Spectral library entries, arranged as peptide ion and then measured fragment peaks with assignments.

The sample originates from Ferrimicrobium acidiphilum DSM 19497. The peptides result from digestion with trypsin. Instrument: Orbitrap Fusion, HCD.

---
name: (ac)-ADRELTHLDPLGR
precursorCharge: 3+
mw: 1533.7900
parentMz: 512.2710
peaks:
- x: 136.076
  I: 4
- x: 173.388
  I: 15
- x: 173.406
  I: 7
- x: 175.118
  I: 4
  assignment: "y1+"
- x: 221.641
  I: 6
  assignment: "y4++"
- x: 229.118
  I: 4
  assignment: "int(LD)"
- x: 251.151
  I: 9
  assignment: "int(HL)"
- x: 301.908
  I: 3
- x: 404.225
  I: 13
  assignment: "y7++"
- x: 404.629
  I: 4
- x: 410.210
  I: 4
- x: 411.197
  I: 6
- x: 419.214
  I: 26
- x: 424.206
  I: 15
  assignment: "b7-H2O++"
- x: 433.212
  I: 54
  assignment: "b7++"
- x: 436.242
  I: 5
  assignment: "y11+++"
- x: 436.581
  I: 7
- x: 442.277
  I: 100
  assignment: "y4+"
- x: 475.757
  I: 5
- x: 489.752
  I: 12
  assignment: "b8++"
- x: 492.924
  I: 5
- x: 506.267
  I: 6
  assignment: "parent-H2O+++"
- x: 506.596
  I: 11
  assignment: "parent-NH3+++"
- x: 507.262
  I: 4
- x: 538.255
  I: 4
  assignment: "b9-H2O++"
- x: 547.268
  I: 89
  assignment: "b9++"
- x: 553.240
  I: 4
- x: 557.304
  I: 40
  assignment: "y5+"
- x: 627.307
  I: 8
  assignment: "b5+"
- x: 643.853
  I: 25
- x: 670.389
  I: 46
  assignment: "y6+"
- x: 684.331
  I: 7
- x: 685.344
  I: 4
- x: 701.319
  I: 8
- x: 710.354
  I: 14
  assignment: "b6-H2O+"
- x: 723.405
  I: 5
- x: 728.357
  I: 55
  assignment: "b6+"
- x: 864.379
  I: 8
- x: 865.418
  I: 18
  assignment: "b7+"
- x: 1397.538
  I: 5
Reliability: firm

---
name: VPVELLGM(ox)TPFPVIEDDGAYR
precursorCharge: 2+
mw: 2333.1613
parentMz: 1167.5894
peaks:
- x: 173.391
  I: 68
- x: 173.409
  I: 6
- x: 197.129
  I: 10
  assignment: "b2+"
- x: 296.197
  I: 6
  assignment: "b3+"
- x: 326.172
  I: 17
  assignment: "int(PVE)"
- x: 425.240
  I: 22
  assignment: "b4+"
- x: 439.256
  I: 30
  assignment: "int(PVEL)"
- x: 466.241
  I: 22
  assignment: "y4+"
- x: 510.328
  I: 9
  assignment: "a5+"
- x: 538.324
  I: 25
  assignment: "b5+"
- x: 552.341
  I: 16
  assignment: "int(PVELL)"
- x: 581.269
  I: 12
  assignment: "y5+"
- x: 609.357
  I: 6
  assignment: "int(PVELLG)"
- x: 623.411
  I: 9
  assignment: "a6+"
- x: 651.411
  I: 16
  assignment: "b6+"
- x: 696.299
  I: 9
  assignment: "y6+"
- x: 708.426
  I: 9
  assignment: "b7+"
- x: 825.347
  I: 14
  assignment: "y7+"
- x: 855.471
  I: 6
  assignment: "b8+"
- x: 938.451
  I: 14
- x: 956.508
  I: 13
  assignment: "b9+"
- x: 1134.547
  I: 31
  assignment: "y10+"
- x: 1136.577
  I: 7
- x: 1158.581
  I: 6
  assignment: "parent-H2O++"
- x: 1281.604
  I: 6
  assignment: "y11+"
- x: 1378.667
  I: 100
  assignment: "y12+"
- x: 1479.718
  I: 28
  assignment: "y13+"
- x: 1563.754
  I: 6
- x: 1619.776
  I: 24
  assignment: "y15-CH4SO+"
- x: 1626.758
  I: 8
  assignment: "y14+"
- x: 1627.752
  I: 9
  assignment: "y14+ isotope"
- x: 1683.775
  I: 35
  assignment: "y15+"
- x: 1684.774
  I: 49
  assignment: "y15+ isotope"
- x: 1732.834
  I: 7
- x: 1733.874
  I: 10
- x: 1734.853
  I: 6
- x: 1796.843
  I: 12
  assignment: "y16+"
- x: 1797.850
  I: 18
  assignment: "y16+ isotope"
- x: 1846.970
  I: 5
- x: 1909.931
  I: 5
  assignment: "y17+"
Reliability: firm

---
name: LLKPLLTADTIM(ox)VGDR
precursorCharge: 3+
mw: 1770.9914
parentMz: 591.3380
peaks:
- x: 173.399
  I: 15
- x: 175.119
  I: 8
  assignment: "y1+"
- x: 199.180
  I: 20
  assignment: "a2+"
- x: 211.144
  I: 9
  assignment: "int(PL)"
- x: 227.175
  I: 6
  assignment: "b2+"
- x: 288.119
  I: 7
  assignment: "int(TAD)"
- x: 347.167
  I: 33
  assignment: "y3+"
- x: 353.681
  I: 13
  assignment: "y6++"
- x: 446.235
  I: 42
  assignment: "y4+"
- x: 452.321
  I: 6
  assignment: "b4+"
- x: 478.317
  I: 9
- x: 524.823
  I: 7
  assignment: "b10-H2O++"
- x: 529.272
  I: 35
  assignment: "y5-CH4SO+"
- x: 533.830
  I: 13
  assignment: "b10++"
- x: 567.369
  I: 8
- x: 585.336
  I: 7
  assignment: "parent-H2O+++"
- x: 593.271
  I: 100
  assignment: "y5+"
- x: 611.340
  I: 6
  assignment: "int(PLLTAD)"
- x: 642.356
  I: 10
  assignment: "y6-CH4SO+"
- x: 678.490
  I: 19
  assignment: "b6+"
- x: 700.366
  I: 9
  assignment: "y13-H2O++"
- x: 706.355
  I: 31
  assignment: "y6+"
- x: 709.374
  I: 7
  assignment: "y13++"
- x: 739.436
  I: 12
- x: 761.529
  I: 6
  assignment: "b7-H2O+"
- x: 764.412
  I: 7
  assignment: "y14-H2O++"
- x: 773.419
  I: 10
  assignment: "y14++"
- x: 779.535
  I: 13
  assignment: "b7+"
- x: 807.405
  I: 28
  assignment: "y7+"
- x: 840.468
  I: 7
- x: 850.574
  I: 8
  assignment: "b8+"
- x: 858.430
  I: 10
  assignment: "y8-CH4SO+"
- x: 904.418
  I: 7
  assignment: "y8-H2O+"
- x: 922.428
  I: 38
  assignment: "y8+"
- x: 965.599
  I: 15
  assignment: "b9+"
- x: 993.464
  I: 16
  assignment: "y9+"
- x: 1048.637
  I: 21
  assignment: "b10-H2O+"
- x: 1066.647
  I: 24
  assignment: "b10+"
- x: 1076.508
  I: 7
  assignment: "y10-H2O+"
- x: 1094.511
  I: 7
  assignment: "y10+"
Reliability: firm

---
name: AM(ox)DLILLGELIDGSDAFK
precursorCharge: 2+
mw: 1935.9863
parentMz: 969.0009
peaks:
- x: 153.190
  I: 4
- x: 161.539
  I: 4
- x: 173.399
  I: 56
- x: 176.321
  I: 3
- x: 182.246
  I: 4
- x: 189.910
  I: 4
- x: 219.080
  I: 7
  assignment: "b2+"
- x: 334.107
  I: 30
  assignment: "b3+"
- x: 342.206
  I: 5
- x: 366.153
  I: 5
- x: 376.153
  I: 8
  assignment: "int(M(ox)DL)"
- x: 413.239
  I: 7
  assignment: "int(LLGE)"
- x: 413.869
  I: 5
- x: 419.197
  I: 12
  assignment: "a4+"
- x: 435.200
  I: 4
- x: 447.192
  I: 33
  assignment: "b4+"
- x: 515.261
  I: 9
- x: 532.284
  I: 15
  assignment: "a5+"
- x: 542.268
  I: 8
  assignment: "b5-H2O+"
- x: 560.275
  I: 23
  assignment: "b5+"
- x: 624.301
  I: 25
  assignment: "y6+"
- x: 628.336
  I: 8
- x: 639.414
  I: 6
- x: 673.364
  I: 19
  assignment: "b6+"
- x: 739.331
  I: 15
  assignment: "y7+"
- x: 786.439
  I: 6
  assignment: "b7+"
- x: 798.387
  I: 5
- x: 852.413
  I: 13
  assignment: "y8+"
- x: 965.495
  I: 15
  assignment: "y9+"
- x: 1094.537
  I: 8
  assignment: "y10+"
- x: 1151.561
  I: 100
  assignment: "y11+"
- x: 1264.648
  I: 52
  assignment: "y12+"
- x: 1377.729
  I: 65
  assignment: "y13+"
- x: 1490.799
  I: 17
Reliability: firm

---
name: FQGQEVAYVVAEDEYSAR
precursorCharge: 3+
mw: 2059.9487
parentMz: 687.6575
peaks:
- x: 171.113
  I: 4
  assignment: "int(VA)"
- x: 171.149
  I: 3
- x: 173.393
  I: 11
- x: 175.119
  I: 3
  assignment: "y1+"
- x: 201.087
  I: 4
  assignment: "int(AE)"
- x: 246.157
  I: 4
  assignment: "y2+"
- x: 276.134
  I: 4
  assignment: "b2+"
- x: 333.188
  I: 9
  assignment: "y3+"
- x: 345.168
  I: 3
- x: 380.685
  I: 6
- x: 462.217
  I: 10
- x: 496.252
  I: 17
  assignment: "y4+"
- x: 511.752
  I: 14
- x: 561.285
  I: 6
- x: 590.259
  I: 4
  assignment: "b5+"
- x: 596.271
  I: 4
- x: 625.296
  I: 18
  assignment: "y5+"
- x: 689.327
  I: 9
  assignment: "b6+"
- x: 740.322
  I: 44
  assignment: "y6+"
- x: 742.338
  I: 5
- x: 743.341
  I: 7
  assignment: "b7-NH3+"
- x: 747.371
  I: 3
- x: 760.363
  I: 38
  assignment: "b7+"
- x: 824.363
  I: 3
- x: 851.353
  I: 8
  assignment: "y7-H2O+"
- x: 869.365
  I: 62
  assignment: "y7+"
- x: 895.434
  I: 4
  assignment: "a8+"
- x: 905.407
  I: 6
  assignment: "b8-H2O+"
- x: 906.402
  I: 9
  assignment: "b8-NH3+"
- x: 922.397
  I: 5
  assignment: "y8-H2O+"
- x: 923.426
  I: 51
  assignment: "b8+"
- x: 940.402
  I: 100
  assignment: "y8+"
- x: 1005.478
  I: 5
  assignment: "b9-NH3+"
- x: 1021.456
  I: 3
  assignment: "y9-H2O+"
- x: 1022.493
  I: 35
  assignment: "b9+"
- x: 1039.471
  I: 56
  assignment: "y9+"
- x: 1121.561
  I: 5
  assignment: "b10+"
- x: 1138.536
  I: 11
  assignment: "y10+"
- x: 1148.590
  I: 4
- x: 1301.588
  I: 3
  assignment: "y11+"
Reliability: firm